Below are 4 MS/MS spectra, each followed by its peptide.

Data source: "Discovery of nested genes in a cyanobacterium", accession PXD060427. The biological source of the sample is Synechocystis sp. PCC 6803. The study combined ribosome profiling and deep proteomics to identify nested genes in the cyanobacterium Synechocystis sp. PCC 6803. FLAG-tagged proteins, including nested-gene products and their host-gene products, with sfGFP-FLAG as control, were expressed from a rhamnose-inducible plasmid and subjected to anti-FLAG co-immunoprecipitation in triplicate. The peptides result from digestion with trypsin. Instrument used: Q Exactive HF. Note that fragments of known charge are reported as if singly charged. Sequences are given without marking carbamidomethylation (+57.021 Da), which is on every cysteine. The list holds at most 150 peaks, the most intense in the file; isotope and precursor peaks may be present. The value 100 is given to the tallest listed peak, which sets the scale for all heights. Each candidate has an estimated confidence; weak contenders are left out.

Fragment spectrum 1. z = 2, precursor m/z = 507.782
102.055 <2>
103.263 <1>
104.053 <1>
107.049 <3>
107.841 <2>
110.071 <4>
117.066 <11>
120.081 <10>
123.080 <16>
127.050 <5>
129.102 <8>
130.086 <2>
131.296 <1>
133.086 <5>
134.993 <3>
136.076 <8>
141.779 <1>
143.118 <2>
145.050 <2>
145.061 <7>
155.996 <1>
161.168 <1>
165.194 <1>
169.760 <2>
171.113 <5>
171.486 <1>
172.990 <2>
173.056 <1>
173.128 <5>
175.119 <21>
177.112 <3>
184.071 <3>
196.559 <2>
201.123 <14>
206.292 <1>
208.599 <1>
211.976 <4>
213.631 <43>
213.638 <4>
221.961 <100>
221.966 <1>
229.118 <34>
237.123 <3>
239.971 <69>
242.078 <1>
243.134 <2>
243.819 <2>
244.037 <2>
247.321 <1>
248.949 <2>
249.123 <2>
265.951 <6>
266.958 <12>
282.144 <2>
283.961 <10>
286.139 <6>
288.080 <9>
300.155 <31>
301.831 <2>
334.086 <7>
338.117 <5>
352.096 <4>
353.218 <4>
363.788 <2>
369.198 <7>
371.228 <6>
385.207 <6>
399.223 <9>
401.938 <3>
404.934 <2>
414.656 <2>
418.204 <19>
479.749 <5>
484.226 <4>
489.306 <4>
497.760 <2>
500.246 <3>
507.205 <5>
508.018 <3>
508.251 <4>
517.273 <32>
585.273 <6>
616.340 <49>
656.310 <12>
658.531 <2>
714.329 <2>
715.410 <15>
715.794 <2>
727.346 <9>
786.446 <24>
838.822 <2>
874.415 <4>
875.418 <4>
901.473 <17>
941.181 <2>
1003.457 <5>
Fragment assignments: 175.119 y1 | 201.123 a2 | 229.118 b2 | 282.144 b3-18 | 286.139 internal-DAV | 300.155 b3 | 371.228 a4 | 385.207 internal-DAVV | 399.223 b4 | 418.204 y4 | 500.246 y5-17 | 517.273 y5 | 616.340 y6 | 715.410 y7 | 786.446 y8 | 901.473 y9
ID: IDAVVVGADR, 0.99
Explained intensity: 36%

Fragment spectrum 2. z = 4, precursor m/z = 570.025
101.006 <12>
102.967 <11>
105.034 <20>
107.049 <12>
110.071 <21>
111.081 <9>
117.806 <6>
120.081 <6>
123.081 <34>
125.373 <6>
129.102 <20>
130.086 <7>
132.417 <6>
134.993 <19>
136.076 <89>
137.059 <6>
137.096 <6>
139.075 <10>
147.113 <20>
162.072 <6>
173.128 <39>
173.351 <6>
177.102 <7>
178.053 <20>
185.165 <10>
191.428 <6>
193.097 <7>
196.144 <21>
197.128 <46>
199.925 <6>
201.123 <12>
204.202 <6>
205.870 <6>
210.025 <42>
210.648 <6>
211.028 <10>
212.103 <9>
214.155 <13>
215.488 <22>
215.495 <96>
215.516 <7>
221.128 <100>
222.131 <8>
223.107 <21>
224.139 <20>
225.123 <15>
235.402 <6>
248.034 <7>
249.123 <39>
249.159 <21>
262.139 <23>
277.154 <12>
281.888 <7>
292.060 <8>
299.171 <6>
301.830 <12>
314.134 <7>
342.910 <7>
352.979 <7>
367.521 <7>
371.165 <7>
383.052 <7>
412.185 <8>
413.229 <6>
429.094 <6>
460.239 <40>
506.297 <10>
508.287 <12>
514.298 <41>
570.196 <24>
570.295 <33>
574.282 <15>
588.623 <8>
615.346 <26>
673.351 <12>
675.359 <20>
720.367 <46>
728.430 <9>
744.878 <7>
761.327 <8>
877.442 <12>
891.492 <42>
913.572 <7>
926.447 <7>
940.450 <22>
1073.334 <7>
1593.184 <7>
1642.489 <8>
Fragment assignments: 110.071 immonium H | 120.081 immonium F | 129.102 y1-18 | 130.086 y1-17 | 136.076 immonium Y | 147.113 y1 | 214.155 a2 | 224.139 b2-18 | 225.123 b2-17 | 262.139 y2 | 314.134 internal-PTD | 460.239 y4 | 574.282 y5 | 673.351 y6 | 877.442 y8
ID: QLIYSPNHYM[+15.9949]HGFVNPTDK, 0.90
Explained intensity: 21%

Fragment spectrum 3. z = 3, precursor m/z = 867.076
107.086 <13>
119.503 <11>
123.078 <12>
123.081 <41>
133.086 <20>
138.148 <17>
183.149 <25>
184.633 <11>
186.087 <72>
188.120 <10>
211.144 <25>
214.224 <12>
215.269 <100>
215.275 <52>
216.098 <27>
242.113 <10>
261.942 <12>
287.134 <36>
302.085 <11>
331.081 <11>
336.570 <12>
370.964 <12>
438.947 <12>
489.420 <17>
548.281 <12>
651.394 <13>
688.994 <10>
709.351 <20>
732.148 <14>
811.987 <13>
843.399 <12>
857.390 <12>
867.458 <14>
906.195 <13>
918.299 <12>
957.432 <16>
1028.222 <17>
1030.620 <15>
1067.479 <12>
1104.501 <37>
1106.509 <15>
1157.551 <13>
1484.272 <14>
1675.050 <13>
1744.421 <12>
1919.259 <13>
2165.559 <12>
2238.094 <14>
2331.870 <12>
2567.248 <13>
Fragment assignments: 186.087 b2 | 287.134 b3 | 709.351 y7 | 843.399 y23^3 | 957.432 y9 | 1067.479 b20^2 | 1104.501 y10
ID: ANTPTAETHFSQPIFTM[+15.9949]GGEFATK, 0.90
Explained intensity: 21%

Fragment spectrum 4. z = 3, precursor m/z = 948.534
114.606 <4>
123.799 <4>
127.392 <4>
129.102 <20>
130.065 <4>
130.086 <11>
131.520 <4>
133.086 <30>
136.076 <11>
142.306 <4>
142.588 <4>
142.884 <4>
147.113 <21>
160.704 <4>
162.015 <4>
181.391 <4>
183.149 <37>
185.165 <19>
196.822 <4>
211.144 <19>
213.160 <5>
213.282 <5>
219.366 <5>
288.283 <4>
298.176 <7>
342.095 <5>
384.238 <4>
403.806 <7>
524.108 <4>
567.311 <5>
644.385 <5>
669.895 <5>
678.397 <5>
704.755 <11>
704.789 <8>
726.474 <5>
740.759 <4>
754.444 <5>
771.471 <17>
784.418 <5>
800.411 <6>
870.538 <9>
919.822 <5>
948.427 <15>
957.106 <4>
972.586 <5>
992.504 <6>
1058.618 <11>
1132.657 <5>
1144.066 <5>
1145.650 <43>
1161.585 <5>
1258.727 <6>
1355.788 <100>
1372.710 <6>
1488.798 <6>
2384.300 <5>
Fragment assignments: 129.102 y1-18 | 130.086 y1-17 | 136.076 immonium Y | 147.113 y1 | 183.149 internal-PI-28 | 185.165 a2 | 211.144 internal-PI | 213.160 b2 | 298.176 internal-PIS | 678.397 y13^2 | 754.444 b7 | 771.471 y7 | 870.538 y8 | 1058.618 y10 | 1145.650 y11 | 1258.727 y12 | 1355.788 y13 | 1372.710 b13-17 | 1488.798 b14
ID: VLNGLKETYNSLGVPISSTVQAIQAIK, 0.90
Explained intensity: 62%